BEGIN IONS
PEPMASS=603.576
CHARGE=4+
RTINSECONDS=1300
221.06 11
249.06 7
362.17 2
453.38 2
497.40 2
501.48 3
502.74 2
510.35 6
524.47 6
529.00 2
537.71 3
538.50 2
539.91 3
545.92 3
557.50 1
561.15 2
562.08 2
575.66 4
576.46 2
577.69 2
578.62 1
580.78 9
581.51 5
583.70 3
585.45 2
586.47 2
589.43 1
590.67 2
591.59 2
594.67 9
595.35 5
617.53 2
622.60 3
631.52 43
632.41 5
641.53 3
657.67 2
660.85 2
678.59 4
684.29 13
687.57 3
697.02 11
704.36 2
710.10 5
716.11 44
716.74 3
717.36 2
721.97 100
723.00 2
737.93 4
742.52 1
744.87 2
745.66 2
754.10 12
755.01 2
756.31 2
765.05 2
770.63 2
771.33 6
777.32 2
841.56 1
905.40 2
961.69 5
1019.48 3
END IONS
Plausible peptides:
#1 TFIKDGDQNMTIYKPDKVLGK - confident, 99%
Modifications: none | Molecular formula: C108H175N27O33S | Explained intensity: 67% | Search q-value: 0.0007 | Protein match: 46 kDa surface antigen (p46, P0C0J8) | Protein's organism: Mesomycoplasma hyopneumoniae
Peak annotations: 721.97 -> y19^3, 716.11 -> y19-H2O^3 or y19-NH3^3, 631.52 -> y11^2, 684.29 -> y18^3, 754.10 -> y13^2, 221.06 -> a2, 697.02 -> y12^2, 580.78 -> y10^2, 249.06 -> b2, 510.35 -> b9^2, 524.47 -> y9^2, 961.69 -> y17^2, 1019.48 -> b9, 777.32 -> b7

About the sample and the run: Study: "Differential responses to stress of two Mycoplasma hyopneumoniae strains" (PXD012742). Species in the dataset: Mesomycoplasma hyopneumoniae J and Mesomycoplasma hyopneumoniae 7448. Experimental condition: strain: 7448; treatment: control (no stress). The protease here was trypsin. Spectra were recorded on LTQ Orbitrap Elite using CID fragmentation. MS2 resolution: low (0.5 m/z tolerance).